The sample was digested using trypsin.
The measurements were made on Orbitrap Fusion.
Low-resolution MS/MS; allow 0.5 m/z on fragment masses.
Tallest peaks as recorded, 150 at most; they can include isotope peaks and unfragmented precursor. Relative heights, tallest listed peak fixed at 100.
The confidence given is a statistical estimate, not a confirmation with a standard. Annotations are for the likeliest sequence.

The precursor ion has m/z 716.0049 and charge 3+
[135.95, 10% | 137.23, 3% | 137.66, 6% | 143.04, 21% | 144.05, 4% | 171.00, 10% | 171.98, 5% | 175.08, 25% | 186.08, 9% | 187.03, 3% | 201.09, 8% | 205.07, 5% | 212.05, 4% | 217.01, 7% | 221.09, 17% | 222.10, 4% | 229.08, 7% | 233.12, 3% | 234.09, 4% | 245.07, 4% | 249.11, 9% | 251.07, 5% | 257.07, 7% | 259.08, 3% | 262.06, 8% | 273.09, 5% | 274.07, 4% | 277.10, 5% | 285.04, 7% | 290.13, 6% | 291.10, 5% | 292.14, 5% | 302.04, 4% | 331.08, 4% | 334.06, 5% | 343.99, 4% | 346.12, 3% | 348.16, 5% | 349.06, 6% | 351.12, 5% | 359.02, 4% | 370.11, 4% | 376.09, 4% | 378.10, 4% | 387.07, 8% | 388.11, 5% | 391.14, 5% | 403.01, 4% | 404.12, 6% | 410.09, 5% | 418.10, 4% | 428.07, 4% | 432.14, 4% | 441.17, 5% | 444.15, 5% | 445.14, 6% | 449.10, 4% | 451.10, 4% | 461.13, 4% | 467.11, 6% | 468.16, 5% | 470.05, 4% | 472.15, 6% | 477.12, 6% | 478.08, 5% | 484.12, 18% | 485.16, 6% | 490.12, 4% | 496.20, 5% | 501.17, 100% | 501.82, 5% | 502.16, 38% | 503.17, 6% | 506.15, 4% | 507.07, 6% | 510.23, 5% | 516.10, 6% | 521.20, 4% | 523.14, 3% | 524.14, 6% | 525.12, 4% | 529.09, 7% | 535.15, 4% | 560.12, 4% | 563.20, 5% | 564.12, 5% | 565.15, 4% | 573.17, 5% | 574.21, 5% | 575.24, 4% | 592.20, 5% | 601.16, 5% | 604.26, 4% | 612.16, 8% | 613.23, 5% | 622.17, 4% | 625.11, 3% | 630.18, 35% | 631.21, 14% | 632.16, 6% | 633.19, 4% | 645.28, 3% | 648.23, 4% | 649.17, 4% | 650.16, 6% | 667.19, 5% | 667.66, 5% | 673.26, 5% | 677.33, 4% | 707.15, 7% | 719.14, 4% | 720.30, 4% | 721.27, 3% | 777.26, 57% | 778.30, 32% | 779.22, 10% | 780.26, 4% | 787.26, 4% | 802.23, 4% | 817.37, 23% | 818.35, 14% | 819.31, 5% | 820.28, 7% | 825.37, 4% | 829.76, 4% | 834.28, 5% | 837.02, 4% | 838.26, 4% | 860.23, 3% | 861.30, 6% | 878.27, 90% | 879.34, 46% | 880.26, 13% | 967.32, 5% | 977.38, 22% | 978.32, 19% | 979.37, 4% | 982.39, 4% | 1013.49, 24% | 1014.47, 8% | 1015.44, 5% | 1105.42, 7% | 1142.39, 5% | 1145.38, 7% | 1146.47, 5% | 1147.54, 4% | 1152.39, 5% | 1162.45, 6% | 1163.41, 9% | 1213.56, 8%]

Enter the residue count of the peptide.
Residues: 20.

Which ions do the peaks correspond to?
y1 at 175.08; y3 at 404.12; y4 at 501.17; y5 at 630.18; y6 at 777.26; y7 at 878.27; y8 at 977.38; y9 at 1105.42; y10 at 1162.45; b2 at 171.00; b4 at 432.14; y3-NH3 at 387.07; y5-H2O at 612.16; a2 at 143.04; y4-NH3 or b10-H2O(2+) at 484.12; y5 iso1 at 631.21; y6 iso1 at 778.30; y7 iso1 at 879.34

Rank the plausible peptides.
GIFNGGFSGFGQVTFEPNDR [firm]

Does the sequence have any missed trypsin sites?
None present.